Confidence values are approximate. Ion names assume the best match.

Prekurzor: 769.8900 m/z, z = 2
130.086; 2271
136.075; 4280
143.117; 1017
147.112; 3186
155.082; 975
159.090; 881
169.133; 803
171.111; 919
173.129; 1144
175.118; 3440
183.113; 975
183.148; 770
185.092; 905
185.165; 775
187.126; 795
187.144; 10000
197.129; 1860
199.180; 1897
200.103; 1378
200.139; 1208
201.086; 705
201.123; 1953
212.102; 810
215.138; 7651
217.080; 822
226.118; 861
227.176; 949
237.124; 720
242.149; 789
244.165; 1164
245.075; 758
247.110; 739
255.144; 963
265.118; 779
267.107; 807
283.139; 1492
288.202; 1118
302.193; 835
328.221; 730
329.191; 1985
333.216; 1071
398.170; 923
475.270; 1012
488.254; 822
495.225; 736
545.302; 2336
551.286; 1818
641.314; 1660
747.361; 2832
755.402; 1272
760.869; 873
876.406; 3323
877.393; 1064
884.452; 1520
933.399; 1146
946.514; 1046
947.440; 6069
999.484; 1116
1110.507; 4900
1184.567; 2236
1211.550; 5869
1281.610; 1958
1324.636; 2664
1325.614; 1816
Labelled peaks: 175.118 is y1 +R; 288.202 is y2 +L; 545.302 is y4 +QE; 747.361 is y6 +SD; 876.406 is y7 +E; 947.440 is y8 +A; 1110.507 is y9 +Y; 1211.550 is y10 +T; 1324.636 is y11 +I; 215.138 is b2 +TI; 328.221 is b3 +I; 197.129 is b2-H2O; 187.144 is a2; 199.180 is internal II-CO; 201.086 is internal AE; 217.080 is internal ES; 227.176 is internal II; 237.124 is internal TY-CO; 265.118 is internal TY; 136.075 is Imm-Y
Likeliest peptide: TIITYAESDQELR
Confidence: 99%
Runners-up: none close
Formula: C66H107N17O25; Precursor mass error: +2.0 ppm; Backbone bonds with an ion: 9 of 12; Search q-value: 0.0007; Neutral mass: 1537.765 Da; Order taken from the database: T1-I2, S8-D9, Q10-E11

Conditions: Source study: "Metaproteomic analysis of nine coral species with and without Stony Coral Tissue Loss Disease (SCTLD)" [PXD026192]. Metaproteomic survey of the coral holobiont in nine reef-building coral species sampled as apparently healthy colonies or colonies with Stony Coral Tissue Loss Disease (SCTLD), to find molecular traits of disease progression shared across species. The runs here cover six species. Recorded for this sample: organism: Dichocoenia stokesii; material: coral nubbin (tissue with skeleton). Cleavage enzyme: trypsin. Spectrometer: Orbitrap Fusion Lumos.